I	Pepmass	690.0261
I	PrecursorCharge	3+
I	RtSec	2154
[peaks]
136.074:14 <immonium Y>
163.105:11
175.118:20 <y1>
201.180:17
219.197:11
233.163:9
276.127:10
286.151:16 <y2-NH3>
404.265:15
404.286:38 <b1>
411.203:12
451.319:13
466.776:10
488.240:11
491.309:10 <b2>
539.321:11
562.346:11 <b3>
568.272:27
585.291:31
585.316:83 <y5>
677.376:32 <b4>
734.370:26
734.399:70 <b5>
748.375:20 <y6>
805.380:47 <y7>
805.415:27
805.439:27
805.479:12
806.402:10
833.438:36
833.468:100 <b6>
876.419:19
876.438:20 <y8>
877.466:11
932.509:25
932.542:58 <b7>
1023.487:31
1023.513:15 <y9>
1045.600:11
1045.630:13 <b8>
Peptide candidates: {"(itraq8)-VSADGVVIFAGYPGQQR": 0.99}
Mods: an iTRAQ 8-plex tag on the N-terminus | Calculated mass: 2067.1056 Da | Mass error: -23.7 ppm | Share of listed intensity explained: 57% | Bonds covered: 13 of 16 | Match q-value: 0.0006 | Protein: Pectin methylesterase (Ahy_B10g100822, A0A444WXS9) | Residues: 183-199 | Measured neutral mass: 2067.056 Da

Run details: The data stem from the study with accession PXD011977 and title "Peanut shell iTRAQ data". The sample was prepared from Arachis hypogaea. Enzyme used for proteolysis: trypsin. MS instrument: TripleTOF 5600.